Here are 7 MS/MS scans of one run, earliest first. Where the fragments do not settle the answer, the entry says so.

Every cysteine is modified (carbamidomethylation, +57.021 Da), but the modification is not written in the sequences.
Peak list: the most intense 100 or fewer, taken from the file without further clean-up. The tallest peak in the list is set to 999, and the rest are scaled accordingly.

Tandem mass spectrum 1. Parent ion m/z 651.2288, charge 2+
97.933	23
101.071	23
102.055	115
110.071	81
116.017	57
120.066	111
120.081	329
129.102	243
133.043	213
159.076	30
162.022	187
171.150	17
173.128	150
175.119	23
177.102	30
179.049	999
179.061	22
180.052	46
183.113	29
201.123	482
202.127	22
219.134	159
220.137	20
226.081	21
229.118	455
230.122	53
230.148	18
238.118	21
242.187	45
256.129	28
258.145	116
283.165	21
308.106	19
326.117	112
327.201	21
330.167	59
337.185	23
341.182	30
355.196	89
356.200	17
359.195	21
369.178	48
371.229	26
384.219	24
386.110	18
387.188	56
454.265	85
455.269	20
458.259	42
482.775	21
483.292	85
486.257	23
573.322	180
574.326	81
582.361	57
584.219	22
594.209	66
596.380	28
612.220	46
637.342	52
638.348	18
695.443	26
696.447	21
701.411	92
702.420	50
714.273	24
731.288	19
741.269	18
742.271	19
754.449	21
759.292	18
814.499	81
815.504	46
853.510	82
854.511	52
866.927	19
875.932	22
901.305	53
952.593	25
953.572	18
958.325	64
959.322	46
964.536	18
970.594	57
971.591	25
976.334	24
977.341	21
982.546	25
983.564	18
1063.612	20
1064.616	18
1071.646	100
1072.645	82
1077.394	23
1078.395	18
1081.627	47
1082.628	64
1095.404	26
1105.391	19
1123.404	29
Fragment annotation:
  179.049 y1 +C
  326.117 y2 +F
  612.220 b5
  759.292 b6 +F
  976.334 b8 +CG
  1123.404 b9 +F
  308.106 y2-H2O
  226.081 b2-H2O
  386.110 b3-H2O
  594.209 b5-H2O
  741.269 b6-H2O
  742.271 b6-NH3
  901.305 b7-H2O
  958.325 b8-H2O
  1105.391 b9-H2O
  102.055 a1
  731.288 a6
  110.071 immonium H
  120.081 immonium F
  133.043 immonium C(cam)
  180.052 y1 13C
  959.322 b8-H2O 13C
  977.341 b8 13C
Proposed sequence: ENCAHFCGFC
Confidence: 80%
Lower-ranked matches: other - 20%
Precursor neutral mass: 1300.443 Da

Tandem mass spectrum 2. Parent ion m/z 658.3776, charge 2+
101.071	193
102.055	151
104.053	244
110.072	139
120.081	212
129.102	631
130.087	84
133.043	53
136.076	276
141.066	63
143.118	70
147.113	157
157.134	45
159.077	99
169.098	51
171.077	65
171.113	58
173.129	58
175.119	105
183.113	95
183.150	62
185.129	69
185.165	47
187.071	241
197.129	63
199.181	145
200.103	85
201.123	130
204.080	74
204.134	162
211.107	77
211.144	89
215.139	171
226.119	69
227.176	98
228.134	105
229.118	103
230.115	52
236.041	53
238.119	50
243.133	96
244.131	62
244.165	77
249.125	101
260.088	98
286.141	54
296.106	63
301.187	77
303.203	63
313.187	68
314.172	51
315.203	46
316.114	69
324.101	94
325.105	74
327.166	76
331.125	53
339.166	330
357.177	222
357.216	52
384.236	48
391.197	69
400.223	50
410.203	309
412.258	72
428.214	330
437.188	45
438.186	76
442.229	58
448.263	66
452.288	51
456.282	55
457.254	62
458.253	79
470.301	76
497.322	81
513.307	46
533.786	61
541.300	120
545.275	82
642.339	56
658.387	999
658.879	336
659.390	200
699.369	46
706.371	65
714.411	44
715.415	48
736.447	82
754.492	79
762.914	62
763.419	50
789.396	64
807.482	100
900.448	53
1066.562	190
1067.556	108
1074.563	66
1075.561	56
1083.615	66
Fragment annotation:
  147.113 y1 +K
  204.134 y2 +G
  303.203 y3 +V
  1074.563 y10
  129.102 y1-H2O
  130.087 y1-NH3
  102.055 immonium E
  1075.561 y10 13C
Proposed sequence: KLEEELATVVGK
Confidence: 45%
Lower-ranked matches: other - 55%
Precursor neutral mass: 1314.741 Da

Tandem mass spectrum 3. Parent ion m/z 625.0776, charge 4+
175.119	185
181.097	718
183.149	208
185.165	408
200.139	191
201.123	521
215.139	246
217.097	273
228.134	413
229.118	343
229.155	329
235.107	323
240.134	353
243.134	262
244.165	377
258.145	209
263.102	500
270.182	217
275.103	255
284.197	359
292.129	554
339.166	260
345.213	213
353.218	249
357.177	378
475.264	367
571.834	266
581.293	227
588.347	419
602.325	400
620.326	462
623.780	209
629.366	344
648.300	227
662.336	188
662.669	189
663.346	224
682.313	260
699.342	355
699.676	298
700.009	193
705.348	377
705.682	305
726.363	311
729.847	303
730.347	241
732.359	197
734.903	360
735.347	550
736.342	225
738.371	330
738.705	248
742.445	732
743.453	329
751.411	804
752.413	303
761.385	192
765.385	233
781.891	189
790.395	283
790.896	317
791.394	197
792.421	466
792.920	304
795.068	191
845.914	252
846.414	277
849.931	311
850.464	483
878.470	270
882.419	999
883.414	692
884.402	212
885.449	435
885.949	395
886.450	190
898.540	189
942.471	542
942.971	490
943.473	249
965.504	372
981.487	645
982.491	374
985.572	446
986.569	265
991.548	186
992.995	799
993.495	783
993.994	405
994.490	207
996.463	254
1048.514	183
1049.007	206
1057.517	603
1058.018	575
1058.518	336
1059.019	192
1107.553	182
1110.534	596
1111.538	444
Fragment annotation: no assignments
Proposed sequence: unidentified
Precursor neutral mass: 2496.281 Da

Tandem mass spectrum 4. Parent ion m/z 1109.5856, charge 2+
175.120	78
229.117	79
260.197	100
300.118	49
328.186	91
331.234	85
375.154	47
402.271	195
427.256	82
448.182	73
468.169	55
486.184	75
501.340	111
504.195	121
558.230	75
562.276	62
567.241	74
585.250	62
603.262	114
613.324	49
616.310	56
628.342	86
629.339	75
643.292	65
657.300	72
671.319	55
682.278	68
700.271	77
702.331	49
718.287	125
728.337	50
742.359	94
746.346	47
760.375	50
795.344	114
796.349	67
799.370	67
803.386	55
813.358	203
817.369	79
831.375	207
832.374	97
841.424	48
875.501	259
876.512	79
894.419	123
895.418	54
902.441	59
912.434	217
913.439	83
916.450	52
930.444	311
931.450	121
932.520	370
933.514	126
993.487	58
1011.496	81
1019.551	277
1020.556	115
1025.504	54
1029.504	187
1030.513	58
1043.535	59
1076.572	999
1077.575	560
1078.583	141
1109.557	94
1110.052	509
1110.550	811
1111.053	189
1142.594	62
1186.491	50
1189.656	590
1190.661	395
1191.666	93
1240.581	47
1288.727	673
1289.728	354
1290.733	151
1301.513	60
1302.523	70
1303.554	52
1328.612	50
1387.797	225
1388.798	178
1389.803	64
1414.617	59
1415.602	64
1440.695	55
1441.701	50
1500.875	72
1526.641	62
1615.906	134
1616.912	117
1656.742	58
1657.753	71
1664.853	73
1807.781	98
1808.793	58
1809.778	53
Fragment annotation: no assignments
Proposed sequence: unassigned
Precursor neutral mass: 2217.157 Da

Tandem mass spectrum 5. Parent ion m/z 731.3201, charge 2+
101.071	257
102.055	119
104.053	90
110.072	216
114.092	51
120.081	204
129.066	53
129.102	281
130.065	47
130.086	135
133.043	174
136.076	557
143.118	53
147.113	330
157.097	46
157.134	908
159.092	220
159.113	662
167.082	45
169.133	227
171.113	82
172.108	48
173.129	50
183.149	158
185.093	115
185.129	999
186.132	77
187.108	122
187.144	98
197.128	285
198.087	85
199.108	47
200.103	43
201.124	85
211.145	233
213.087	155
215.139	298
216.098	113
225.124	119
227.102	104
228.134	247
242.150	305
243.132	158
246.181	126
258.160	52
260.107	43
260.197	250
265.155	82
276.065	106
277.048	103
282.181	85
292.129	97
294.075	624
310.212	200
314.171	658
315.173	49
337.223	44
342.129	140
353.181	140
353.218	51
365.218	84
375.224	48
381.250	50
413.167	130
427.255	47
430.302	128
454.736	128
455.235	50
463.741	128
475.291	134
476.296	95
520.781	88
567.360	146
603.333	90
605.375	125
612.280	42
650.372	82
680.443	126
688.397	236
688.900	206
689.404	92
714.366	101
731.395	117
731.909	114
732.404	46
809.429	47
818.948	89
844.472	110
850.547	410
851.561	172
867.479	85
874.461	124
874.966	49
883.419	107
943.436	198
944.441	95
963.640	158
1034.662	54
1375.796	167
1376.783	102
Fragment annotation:
  294.075 y2 +CD
  943.436 y8
  228.134 b2 +IN
  883.419 b8
  276.065 y2-H2O
  104.053 immonium M
  133.043 immonium C(cam)
  159.092 immonium W
  944.441 y8 13C
Proposed sequence: INMCPPGIWVCD
Confidence: 50%
Lower-ranked matches: other - 50%
Precursor neutral mass: 1460.626 Da

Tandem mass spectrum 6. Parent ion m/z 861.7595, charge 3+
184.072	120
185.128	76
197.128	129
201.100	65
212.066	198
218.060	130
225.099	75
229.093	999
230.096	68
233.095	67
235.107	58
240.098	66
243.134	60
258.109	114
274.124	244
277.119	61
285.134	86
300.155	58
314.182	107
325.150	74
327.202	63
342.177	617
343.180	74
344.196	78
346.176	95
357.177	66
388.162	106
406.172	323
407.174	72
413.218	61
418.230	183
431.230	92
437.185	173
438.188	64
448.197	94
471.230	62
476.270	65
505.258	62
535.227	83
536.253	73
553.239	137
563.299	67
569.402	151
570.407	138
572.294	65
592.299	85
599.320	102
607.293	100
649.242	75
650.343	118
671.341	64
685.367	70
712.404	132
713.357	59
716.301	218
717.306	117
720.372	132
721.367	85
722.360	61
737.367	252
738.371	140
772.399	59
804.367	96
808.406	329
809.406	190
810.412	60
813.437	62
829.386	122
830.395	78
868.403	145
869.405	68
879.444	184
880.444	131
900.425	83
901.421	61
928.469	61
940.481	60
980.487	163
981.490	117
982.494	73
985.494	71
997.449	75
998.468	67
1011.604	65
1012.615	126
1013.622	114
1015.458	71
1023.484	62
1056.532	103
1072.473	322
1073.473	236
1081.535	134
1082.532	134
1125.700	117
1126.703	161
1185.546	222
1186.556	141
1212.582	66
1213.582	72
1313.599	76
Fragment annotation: no assignments
Proposed sequence: no confident match
Precursor neutral mass: 2582.257 Da
A peptide near this m/z would explain some peaks: LCYVALDFEQEMTTAASSSSLEK (3+), giving b2 274.124, b3 437.185, y4 476.270, b4 536.253, b5 607.293, b6 720.372, y7 737.367, y8 808.406, y9 879.444, y10 980.487, y11 1081.535, y12 1212.582

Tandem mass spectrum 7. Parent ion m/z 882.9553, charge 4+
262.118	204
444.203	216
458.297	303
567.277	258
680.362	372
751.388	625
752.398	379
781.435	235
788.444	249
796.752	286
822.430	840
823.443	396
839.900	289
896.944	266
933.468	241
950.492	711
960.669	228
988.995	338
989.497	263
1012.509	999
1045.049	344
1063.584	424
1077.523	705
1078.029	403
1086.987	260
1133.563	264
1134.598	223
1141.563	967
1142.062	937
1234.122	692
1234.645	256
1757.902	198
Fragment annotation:
  567.277 y5
  680.362 y6 +I
  751.388 y7 +A
  822.430 y8 +A
  950.492 y9 +Q
  1063.584 y10 +I
  1134.598 y11 +A
  1077.523 b20^2
  1141.563 b21^2 +Q
  933.468 y9-NH3
  781.435 b7-H2O
  752.398 y7 13C
  1078.029 b20^2 13C
  1142.062 b21^2 13C
Proposed sequence: ESLDKIIAGDMTLVDHLNGMQLAIQAAISDAFK
Confidence: 90%
Lower-ranked matches: none close
Modified residues: none
Elemental formula: C154H254N40O50S2
Monoisotopic mass: 3527.8004 Da
Bonds covered: 9 of 32
Source protein: Beta-catenin-interacting ICAT domain-containing protein (NEMVEDRAFT_v1g175999, A7T0N0)
Precursor neutral mass: 3527.792 Da

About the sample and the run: Species: Nematostella vectensis. Digestion of the proteins employed trypsin. Mass spectrometer Q Exactive, fragmentation HCD.